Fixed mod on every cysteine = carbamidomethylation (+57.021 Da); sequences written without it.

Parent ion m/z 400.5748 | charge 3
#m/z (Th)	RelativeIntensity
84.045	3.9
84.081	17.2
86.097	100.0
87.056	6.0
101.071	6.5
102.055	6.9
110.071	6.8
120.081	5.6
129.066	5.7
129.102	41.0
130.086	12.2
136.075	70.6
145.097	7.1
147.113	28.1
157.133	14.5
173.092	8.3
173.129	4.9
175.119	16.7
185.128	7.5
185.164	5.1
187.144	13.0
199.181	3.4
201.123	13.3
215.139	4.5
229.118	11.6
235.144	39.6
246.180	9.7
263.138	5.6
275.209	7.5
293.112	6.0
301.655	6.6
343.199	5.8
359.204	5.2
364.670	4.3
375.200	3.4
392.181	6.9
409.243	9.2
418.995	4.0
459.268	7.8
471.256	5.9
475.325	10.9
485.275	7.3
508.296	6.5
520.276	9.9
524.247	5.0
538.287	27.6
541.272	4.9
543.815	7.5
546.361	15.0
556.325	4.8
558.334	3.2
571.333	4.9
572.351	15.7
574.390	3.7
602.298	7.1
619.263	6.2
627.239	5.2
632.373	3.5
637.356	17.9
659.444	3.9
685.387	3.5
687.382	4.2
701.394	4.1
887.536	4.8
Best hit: IAGANNLASLKK, very high, 99%
Mods: none | Chemical formula: C52H94N16O16 | Calculated mass: 1198.7034 Da | Backbone bonds with an ion: 8 of 11 | Protein match: Uncharacterized protein (A0A7M7QQB5) | Position in protein: 552-563 | Species: Nasonia vitripennis | Neutral mass: 1198.703 Da
What each peak is: 84.081 -> imm(K-NH3); 86.097 -> imm(L/I); 87.056 -> imm(N); 129.102 -> y1-H2O; 130.086 -> y1-NH3; 147.113 -> y1; 157.133 -> a2; 185.128 -> b2; 275.209 -> y2; 475.325 -> y4; 508.296 -> y10^2+; 524.247 -> b6-NH3; 541.272 -> b6; 543.815 -> y11^2+; 546.361 -> y5; 659.444 -> y6; 887.536 -> y8

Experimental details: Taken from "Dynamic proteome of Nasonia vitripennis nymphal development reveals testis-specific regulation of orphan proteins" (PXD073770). organism=Nasonia vitripennis. Digestion was done with trypsin. MS/MS acquired on Q Exactive HF.